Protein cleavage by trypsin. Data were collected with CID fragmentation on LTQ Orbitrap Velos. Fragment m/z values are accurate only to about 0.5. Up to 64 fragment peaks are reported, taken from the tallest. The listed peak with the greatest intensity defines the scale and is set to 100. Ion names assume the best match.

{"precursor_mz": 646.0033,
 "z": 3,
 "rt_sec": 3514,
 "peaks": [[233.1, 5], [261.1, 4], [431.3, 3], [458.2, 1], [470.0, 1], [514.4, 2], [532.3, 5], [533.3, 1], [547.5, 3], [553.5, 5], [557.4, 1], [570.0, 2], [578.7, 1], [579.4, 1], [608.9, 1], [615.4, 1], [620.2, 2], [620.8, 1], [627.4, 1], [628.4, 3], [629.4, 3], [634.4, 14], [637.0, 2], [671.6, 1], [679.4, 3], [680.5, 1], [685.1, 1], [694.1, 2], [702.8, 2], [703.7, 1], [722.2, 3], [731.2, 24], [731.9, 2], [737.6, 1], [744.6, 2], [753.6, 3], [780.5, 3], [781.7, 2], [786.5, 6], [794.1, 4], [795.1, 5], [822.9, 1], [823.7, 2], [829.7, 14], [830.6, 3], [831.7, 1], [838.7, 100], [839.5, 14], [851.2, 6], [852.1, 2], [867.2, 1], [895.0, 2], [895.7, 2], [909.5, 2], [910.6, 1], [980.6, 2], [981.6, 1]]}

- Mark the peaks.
  431.3 y(5), 532.3 y(6), 679.4 y(7), 780.5 y(8), 909.5 y(9), 980.6 y(10), 731.2 y(14)^2, 795.1 y(15)^2, 838.7 y(16)^2, 261.1 b(2), 629.4 b(11)^2, 753.6 b(13)^2, 829.7 y(16)-H2O^2, 233.1 a(2), 533.3 y(6) M+1, 680.5 y(7) M+1, 781.7 y(8) M+1, 910.6 y(9) M+1, 981.6 y(10) M+1

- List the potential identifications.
  FLSQPFHVAETFTGVAGK
Reliability: very high, 99%
Also possible: none found

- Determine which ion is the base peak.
  You are looking at y(16)^2 at m/z 838.7, which corresponds to the last 16 residues (SQPFHVAETFTGVAGK), charge 2+.

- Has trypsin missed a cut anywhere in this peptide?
  Zero.